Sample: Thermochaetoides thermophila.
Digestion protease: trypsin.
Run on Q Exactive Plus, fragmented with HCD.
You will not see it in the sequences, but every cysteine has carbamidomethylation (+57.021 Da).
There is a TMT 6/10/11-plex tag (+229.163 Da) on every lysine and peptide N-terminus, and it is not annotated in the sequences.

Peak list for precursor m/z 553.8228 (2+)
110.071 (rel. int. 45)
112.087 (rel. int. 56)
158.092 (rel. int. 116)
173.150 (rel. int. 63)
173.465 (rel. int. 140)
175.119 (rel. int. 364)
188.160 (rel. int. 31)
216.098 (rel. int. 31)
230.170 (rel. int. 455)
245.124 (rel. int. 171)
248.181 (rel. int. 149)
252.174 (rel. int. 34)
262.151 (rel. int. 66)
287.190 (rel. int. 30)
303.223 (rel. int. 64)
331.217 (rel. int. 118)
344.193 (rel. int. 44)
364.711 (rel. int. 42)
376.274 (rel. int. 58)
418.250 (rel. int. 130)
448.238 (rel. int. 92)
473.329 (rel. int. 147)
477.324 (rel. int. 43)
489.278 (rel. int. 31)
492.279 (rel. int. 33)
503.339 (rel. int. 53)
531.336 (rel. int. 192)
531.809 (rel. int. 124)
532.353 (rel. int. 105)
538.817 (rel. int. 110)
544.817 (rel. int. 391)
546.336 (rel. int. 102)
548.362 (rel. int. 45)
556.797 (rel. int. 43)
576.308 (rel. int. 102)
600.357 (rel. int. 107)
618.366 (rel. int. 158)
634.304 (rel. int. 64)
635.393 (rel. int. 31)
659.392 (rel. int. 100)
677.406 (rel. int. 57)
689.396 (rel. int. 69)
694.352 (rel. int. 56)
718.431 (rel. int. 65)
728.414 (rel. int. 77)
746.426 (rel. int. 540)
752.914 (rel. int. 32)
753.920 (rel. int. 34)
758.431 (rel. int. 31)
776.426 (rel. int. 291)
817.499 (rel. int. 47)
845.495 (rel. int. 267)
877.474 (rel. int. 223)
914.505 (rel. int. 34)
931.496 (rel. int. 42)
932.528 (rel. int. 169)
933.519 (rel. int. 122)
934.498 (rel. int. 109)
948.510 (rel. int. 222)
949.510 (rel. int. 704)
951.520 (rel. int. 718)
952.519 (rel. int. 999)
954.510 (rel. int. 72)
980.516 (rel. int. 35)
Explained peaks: b5 (746.43); whole tag (230.17); p-H2O++ (544.82); y1 (175.12); y7 (776.43); b6 (845.50); b3 (531.34); y2-NH3 (245.12); b7 (932.53); b4 (618.37); b2 (418.25); b1 (331.22); y1-NH3 (158.09); b4-H2O (600.36); y5 (576.31); b5-H2O (728.41); y6 (689.40); y2 (262.15); a5 (718.43); a1 (303.22); imm. R-NH3 (112.09); a3 (503.34); a6 (817.50); y3-NH3 (344.19); y4 (489.28)
Peptide call: TSISQVSR - very high, 99%
Modified residues: only the fixed ones | Explained intensity: 45% | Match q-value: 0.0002 | Taxon: Chaetomium thermophilum